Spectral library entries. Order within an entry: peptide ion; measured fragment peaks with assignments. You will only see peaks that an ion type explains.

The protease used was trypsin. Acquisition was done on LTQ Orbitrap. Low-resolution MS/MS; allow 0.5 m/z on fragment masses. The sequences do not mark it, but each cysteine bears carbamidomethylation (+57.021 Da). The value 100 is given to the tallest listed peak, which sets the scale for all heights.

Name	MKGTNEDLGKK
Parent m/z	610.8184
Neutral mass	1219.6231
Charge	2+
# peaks
Mz 260.11; intensity 11; label b2+
Mz 299.07; intensity 5; label b3-H2O+
Mz 445.22; intensity 51; label y4+
Mz 446.23; intensity 9; label y4+ isotope
Mz 537.87; intensity 12; label b10++
Mz 545.27; intensity 16; label y10++
Mz 601.74; intensity 100; label precursor-H2O++
Mz 661.14; intensity 7; label b6+
Mz 776.13; intensity 55; label b7+
Mz 777.20; intensity 17; label b7+ isotope
Mz 803.23; intensity 5; label y7+
Mz 904.30; intensity 5; label y8+
Mz 946.22; intensity 12; label b9+
Mz 961.33; intensity 92; label y9+
Mz 962.35; intensity 33; label y9+ isotope
Mz 1074.22; intensity 36; label b10+
Mz 1075.32; intensity 16; label b10+ isotope
Certainty: high, 99%

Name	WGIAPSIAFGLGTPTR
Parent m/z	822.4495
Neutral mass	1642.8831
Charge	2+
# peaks
Mz 243.90; intensity 5; label b2+
Mz 356.96; intensity 12; label b3+
Mz 373.20; intensity 12; label y3+
Mz 400.14; intensity 7; label a4+
Mz 428.03; intensity 20; label b4+
Mz 429.01; intensity 4; label b4+ isotope
Mz 474.20; intensity 15; label y4+
Mz 475.18; intensity 4; label y4+ isotope
Mz 531.27; intensity 21; label y5+
Mz 532.27; intensity 5; label y5+ isotope
Mz 609.02; intensity 9; label y12++
Mz 644.40; intensity 33; label y6+ or y13++
Mz 701.25; intensity 22; label y7+
Mz 707.19; intensity 6; label b7-H2O+
Mz 708.16; intensity 3; label b7-H2O+ isotope
Mz 725.21; intensity 11; label b7+
Mz 726.17; intensity 4; label b7+ isotope
Mz 778.36; intensity 4; label b8-H2O+
Mz 796.33; intensity 11; label b8+
Mz 797.40; intensity 5; label b8+ isotope
Mz 813.26; intensity 21; label precursor-H2O++
Mz 848.30; intensity 20; label y8+
Mz 849.40; intensity 9; label y8+ isotope
Mz 919.40; intensity 33; label y9+
Mz 920.40; intensity 12; label y9+ isotope
Mz 943.15; intensity 6; label b9+
Mz 944.29; intensity 4; label b9+ isotope
Mz 1032.38; intensity 6; label y10+
Mz 1033.46; intensity 3; label y10+ isotope
Mz 1113.31; intensity 10; label b11+
Mz 1114.40; intensity 7; label b11+ isotope
Mz 1119.58; intensity 4; label y11+
Mz 1170.35; intensity 10; label b12+
Mz 1198.52; intensity 4; label y12-H2O+
Mz 1216.47; intensity 100; label y12+
Mz 1217.45; intensity 68; label y12+ isotope
Mz 1253.39; intensity 5; label b13-H2O+
Mz 1271.38; intensity 10; label b13+
Mz 1272.40; intensity 5; label b13+ isotope
Mz 1287.45; intensity 19; label y13+
Mz 1288.47; intensity 14; label y13+ isotope
Certainty: high, 99%

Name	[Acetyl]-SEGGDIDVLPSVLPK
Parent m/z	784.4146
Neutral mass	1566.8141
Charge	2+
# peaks
Mz 244.29; intensity 3; label y2+
Mz 357.26; intensity 20; label y3+
Mz 488.04; intensity 4; label b5+
Mz 601.21; intensity 16; label b6+
Mz 602.27; intensity 3; label b6+ isotope
Mz 640.40; intensity 54; label y6+
Mz 641.54; intensity 15; label y6+ isotope
Mz 719.94; intensity 4; label y14++
Mz 753.52; intensity 28; label y7+
Mz 754.51; intensity 14; label y7+ isotope
Mz 815.21; intensity 35; label b8+
Mz 816.40; intensity 11; label b8+ isotope
Mz 852.39; intensity 2; label y8+
Mz 928.19; intensity 100; label b9+
Mz 929.19; intensity 28; label b9+ isotope
Mz 950.61; intensity 2; label y9-NH3+
Mz 967.61; intensity 16; label y9+
Mz 968.67; intensity 3; label y9+ isotope
Mz 1080.61; intensity 2; label y10+
Certainty: high, 99%

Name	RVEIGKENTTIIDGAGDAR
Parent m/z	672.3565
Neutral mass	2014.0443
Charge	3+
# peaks
Mz 246.07; intensity 19; label y2+
Mz 385.11; intensity 5; label b3+
Mz 418.22; intensity 2; label y4+
Mz 498.23; intensity 6; label b4+
Mz 546.16; intensity 18; label y6+
Mz 555.38; intensity 3; label b5+
Mz 564.74; intensity 2; label b10++
Mz 612.45; intensity 11; label b11-H2O++
Mz 621.24; intensity 9; label b11++
Mz 661.36; intensity 21; label y7+
Mz 662.39; intensity 5; label y7+ isotope
Mz 735.56; intensity 37; label b13++
Mz 774.28; intensity 24; label y8+
Mz 775.30; intensity 7; label y8+ isotope
Mz 816.04; intensity 2; label y16++
Mz 876.59; intensity 15; label b17-H2O++
Mz 885.54; intensity 100; label b17++
Certainty: high, 99%